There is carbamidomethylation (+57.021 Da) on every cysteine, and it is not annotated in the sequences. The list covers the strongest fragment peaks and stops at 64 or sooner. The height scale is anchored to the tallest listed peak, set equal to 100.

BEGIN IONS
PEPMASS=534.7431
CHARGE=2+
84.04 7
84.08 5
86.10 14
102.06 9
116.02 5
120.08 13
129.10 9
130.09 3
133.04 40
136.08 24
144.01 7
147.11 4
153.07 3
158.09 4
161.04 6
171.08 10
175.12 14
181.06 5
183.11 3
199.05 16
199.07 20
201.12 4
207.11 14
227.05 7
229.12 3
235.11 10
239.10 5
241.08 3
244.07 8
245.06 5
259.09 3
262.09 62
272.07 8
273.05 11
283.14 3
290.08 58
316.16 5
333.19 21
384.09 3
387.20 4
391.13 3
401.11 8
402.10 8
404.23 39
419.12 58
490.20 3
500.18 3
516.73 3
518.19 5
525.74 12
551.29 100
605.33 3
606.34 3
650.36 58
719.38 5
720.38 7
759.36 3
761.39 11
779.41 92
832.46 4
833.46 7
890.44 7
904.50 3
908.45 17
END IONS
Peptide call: CEEVFAGTR [99%]
Calculated mass: 1067.4706 Da
Precursor error: +1.0 ppm
Backbone bonds with an ion: 7 of 8
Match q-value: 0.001
Species: Drosophila melanogaster
Peak annotations:
* 551.29 = y5
* 779.41 = y7
* 262.09 = a2
* 650.36 = y6
* 290.08 = b2
* 419.12 = b3
* 133.04 = a1
* 404.23 = y4
* 333.19 = y3
* 908.45 = y8
* 175.12 = y1
* 120.08 = Imm-F
* 525.74 = precursor-18^2+
* 761.39 = y7-18
* 102.06 = Imm-E
* 272.07 = b2-18
* 401.11 = b3-18
* 84.04 = Imm-E-18
* 890.44 = y8-18
* 316.16 = y3-17
* 518.19 = b4
* 387.20 = y4-17
* 158.09 = y1-17
* 201.12 = internal-EV-28
* 391.13 = a3
* 490.20 = a4
* 500.18 = b4-18
* 259.09 = internal-EE
* 241.08 = internal-EE-18
* 229.12 = internal-EV

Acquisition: The sample derives from Drosophila melanogaster. Sample conditions: material: third instar larvae; genotype: mef2-Gal4 > UAS-Nep4A::roGFP (muscle overexpression of GFP-tagged Nep4); treatment: bait: Nep4A::roGFP; extract: anti-GFP pull-down, on-bead tryptic digest. Digestion of the proteins employed trypsin. Spectrometer: Q Exactive.